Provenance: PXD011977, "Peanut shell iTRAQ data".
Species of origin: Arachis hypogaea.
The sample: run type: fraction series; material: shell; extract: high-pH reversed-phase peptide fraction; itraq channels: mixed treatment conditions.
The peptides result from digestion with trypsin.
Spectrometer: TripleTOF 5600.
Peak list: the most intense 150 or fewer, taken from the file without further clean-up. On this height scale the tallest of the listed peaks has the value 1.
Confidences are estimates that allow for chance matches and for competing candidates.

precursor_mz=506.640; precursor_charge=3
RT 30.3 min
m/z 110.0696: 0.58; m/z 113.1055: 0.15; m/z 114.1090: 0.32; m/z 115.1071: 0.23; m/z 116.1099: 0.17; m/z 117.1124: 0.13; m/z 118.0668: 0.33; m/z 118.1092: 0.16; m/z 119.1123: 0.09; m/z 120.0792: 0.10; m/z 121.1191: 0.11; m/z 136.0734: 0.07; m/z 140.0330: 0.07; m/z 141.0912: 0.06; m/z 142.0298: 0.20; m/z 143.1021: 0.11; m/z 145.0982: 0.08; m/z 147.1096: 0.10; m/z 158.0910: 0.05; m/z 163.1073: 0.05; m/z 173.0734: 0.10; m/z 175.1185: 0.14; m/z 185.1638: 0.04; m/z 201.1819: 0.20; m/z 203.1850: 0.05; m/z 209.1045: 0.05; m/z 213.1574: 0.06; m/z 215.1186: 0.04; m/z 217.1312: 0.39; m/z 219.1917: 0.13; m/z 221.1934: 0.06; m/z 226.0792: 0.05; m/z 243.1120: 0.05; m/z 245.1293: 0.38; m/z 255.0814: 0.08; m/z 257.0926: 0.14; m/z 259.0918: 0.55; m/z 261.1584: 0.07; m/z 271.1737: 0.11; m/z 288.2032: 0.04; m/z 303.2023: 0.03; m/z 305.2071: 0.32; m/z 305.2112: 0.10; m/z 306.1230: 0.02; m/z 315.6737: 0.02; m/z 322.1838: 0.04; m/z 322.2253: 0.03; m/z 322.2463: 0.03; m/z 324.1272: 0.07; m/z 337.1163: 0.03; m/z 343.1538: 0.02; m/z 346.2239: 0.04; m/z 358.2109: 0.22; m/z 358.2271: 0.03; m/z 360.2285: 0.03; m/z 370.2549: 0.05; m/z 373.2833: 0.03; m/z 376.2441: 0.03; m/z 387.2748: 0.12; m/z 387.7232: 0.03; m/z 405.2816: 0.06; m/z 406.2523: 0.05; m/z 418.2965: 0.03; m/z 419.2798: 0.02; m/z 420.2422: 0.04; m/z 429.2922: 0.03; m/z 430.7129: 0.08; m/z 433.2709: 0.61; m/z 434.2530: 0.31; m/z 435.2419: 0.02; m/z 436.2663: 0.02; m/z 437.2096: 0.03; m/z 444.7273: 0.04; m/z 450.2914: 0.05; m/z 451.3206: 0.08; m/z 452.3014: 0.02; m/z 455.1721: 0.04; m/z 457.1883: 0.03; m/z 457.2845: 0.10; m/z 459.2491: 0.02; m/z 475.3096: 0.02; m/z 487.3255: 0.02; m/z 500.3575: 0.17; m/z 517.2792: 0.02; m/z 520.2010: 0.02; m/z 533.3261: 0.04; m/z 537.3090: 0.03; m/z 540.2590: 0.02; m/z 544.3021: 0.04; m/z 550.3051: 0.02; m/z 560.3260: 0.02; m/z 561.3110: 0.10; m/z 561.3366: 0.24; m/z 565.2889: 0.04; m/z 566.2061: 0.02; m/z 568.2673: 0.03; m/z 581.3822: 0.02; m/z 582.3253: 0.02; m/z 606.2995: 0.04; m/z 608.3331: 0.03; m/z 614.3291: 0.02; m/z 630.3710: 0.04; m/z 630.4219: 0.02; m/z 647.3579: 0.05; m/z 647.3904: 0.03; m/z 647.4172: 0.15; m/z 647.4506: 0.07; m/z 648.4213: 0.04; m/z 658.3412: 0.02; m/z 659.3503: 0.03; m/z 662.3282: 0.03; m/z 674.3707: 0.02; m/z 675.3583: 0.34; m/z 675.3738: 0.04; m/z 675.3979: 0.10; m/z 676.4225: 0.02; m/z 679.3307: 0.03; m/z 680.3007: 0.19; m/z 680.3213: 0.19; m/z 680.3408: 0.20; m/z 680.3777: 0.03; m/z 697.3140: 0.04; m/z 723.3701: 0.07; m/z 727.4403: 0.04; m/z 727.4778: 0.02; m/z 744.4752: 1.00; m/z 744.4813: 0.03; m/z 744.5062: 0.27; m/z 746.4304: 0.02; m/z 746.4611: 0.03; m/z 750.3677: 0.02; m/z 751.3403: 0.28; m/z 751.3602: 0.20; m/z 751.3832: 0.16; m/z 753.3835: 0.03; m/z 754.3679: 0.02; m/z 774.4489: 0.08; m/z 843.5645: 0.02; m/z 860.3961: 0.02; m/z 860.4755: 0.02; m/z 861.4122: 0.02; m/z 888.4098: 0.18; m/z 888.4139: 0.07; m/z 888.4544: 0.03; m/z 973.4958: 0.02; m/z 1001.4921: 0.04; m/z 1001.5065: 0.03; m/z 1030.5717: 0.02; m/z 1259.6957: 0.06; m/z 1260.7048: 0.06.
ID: [iTRAQ8plex]-QQNVPFIVIR
Posterior probability: 99%
Modified residues: an iTRAQ 8-plex tag on the N-terminus | Chemical formula: C63[13C]7H116N19[15N]O17 | Theoretical neutral mass: 1516.9033 Da | Explained intensity: 34% | Neutral mass: 1516.898 Da | Order not fixed by the main ion series: none
Peak assignments: 113.1055 = reporter, 114.1090 = reporter, 115.1071 = reporter, 116.1099 = reporter, 117.1124 = reporter, 118.1092 = reporter, 119.1123 = reporter, 121.1191 = reporter, 158.0910 = y1-NH3, 175.1185 = y1, 271.1737 = y2-NH3, 288.2032 = y2, 305.2112 = cleaved tag, 358.2109 = internal PFI, 360.2285 = internal FIV, 387.2748 = y3, 405.2816 = a1, 433.2709 = b1, 457.2845 = internal VPFI, 500.3575 = y4, 533.3261 = a2, 544.3021 = b2-NH3, 561.3366 = b2, 647.3904 = a3, 647.4172 = y5, 648.4213 = y5 M+1, 658.3412 = b3-NH3, 675.3738 = b3, 727.4403 = y6-NH3, 744.4752 = y6, 774.4489 = b4